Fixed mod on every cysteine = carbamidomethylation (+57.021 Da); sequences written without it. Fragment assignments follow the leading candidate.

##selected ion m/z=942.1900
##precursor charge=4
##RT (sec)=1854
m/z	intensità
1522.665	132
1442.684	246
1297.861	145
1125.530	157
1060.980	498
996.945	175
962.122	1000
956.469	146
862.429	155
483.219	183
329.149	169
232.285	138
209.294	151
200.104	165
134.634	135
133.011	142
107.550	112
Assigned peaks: 996.945 = y17 2+, 1060.980 = y19 2+, 1442.684 = y27 2+, 962.122 = y27 3+, 200.104 = b2, 329.149 = b3, 483.219 = int(PGQAE)
Match: AQEAPGQAEPPAAAEVQGAGNENEPREADKSHPEQR, probability 60%

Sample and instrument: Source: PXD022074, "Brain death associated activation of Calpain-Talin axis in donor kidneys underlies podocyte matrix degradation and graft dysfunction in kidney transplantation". Sample organism: Homo sapiens. Sample conditions: run type: fraction series; material: kidney cortex biopsy, pooled; fraction: gel slice 15. Enzymatic digestion was performed using trypsin. Mass spectrometer used: Q Exactive HF.